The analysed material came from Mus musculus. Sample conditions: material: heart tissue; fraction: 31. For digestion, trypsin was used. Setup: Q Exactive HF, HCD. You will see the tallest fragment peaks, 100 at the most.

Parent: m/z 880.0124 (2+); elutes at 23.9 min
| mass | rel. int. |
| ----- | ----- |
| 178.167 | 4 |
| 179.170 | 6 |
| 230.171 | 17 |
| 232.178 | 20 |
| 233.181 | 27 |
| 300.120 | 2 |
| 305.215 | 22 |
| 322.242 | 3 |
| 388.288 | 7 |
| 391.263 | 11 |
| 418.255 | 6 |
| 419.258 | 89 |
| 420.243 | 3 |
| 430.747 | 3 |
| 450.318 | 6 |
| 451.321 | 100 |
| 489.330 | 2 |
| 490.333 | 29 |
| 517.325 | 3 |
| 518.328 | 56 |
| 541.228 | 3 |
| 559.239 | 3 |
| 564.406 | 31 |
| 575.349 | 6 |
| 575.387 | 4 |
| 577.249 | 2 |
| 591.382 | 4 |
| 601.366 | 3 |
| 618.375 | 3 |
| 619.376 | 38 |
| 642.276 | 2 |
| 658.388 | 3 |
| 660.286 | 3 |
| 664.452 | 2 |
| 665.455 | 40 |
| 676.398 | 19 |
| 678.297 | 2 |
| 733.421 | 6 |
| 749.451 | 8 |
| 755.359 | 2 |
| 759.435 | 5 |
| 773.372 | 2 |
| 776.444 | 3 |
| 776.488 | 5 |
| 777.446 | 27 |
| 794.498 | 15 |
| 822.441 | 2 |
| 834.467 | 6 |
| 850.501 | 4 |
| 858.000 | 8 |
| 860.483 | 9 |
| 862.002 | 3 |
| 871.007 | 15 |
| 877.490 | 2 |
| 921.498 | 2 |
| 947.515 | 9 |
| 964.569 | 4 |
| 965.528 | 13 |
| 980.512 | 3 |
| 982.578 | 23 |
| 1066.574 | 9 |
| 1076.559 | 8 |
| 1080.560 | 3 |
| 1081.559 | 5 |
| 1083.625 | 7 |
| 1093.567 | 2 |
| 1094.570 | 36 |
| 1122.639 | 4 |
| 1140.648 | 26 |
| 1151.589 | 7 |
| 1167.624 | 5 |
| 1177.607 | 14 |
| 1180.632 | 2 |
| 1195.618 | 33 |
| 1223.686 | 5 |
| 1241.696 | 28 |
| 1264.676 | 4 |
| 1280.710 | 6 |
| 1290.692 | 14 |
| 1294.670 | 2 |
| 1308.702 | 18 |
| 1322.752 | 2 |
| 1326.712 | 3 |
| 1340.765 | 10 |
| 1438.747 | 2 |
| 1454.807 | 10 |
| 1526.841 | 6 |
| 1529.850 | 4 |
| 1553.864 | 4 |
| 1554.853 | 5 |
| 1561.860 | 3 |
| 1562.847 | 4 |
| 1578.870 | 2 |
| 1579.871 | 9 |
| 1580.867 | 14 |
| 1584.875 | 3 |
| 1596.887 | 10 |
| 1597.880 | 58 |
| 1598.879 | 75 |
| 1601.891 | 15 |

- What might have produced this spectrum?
  [TMTpro]-NVTGTTSETIK[TMTpro]
Probability: 0.99

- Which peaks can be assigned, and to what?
  451.321 y1, 564.406 y2, 665.455 y3, 794.498 y4, 982.578 y6, 1083.625 y7, 1140.648 y8, 1241.696 y9, 1340.765 y10, 419.258 b1, 518.328 b2, 619.376 b3, 676.398 b4, 777.446 b5, 965.528 b7, 1094.570 b8, 1195.618 b9, 1308.702 b10, 776.488 y4-H2O, 964.569 y6-H2O, 1122.639 y8-H2O, 1223.686 y9-H2O, 1322.752 y10-H2O, 601.366 b3-H2O, 658.388 b4-H2O, 759.435 b5-H2O, 860.483 b6-H2O, 947.515 b7-H2O, 1076.559 b8-H2O, 1177.607 b9-H2O, 1290.692 b10-H2O, 391.263 a1, 490.333 a2, 591.382 a3, 749.451 a5, 1066.574 a8, 1167.624 a9, 1280.710 a10, 871.007 precursor-H2O++, 305.215 tag ion

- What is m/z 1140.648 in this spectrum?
  m/z 1140.648 is labelled y8, which refers to the last 8 residues (GTTSETIK), charge 1+.

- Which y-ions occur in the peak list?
  y1, y2, y3, y4, y6, y7, y8, y9 and y10.

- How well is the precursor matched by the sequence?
  A theoretical m/z of 880.0083 puts the error at +4.7 ppm.

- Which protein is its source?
  Titin (Ttn, A2ASS6), residues 31604 to 31614.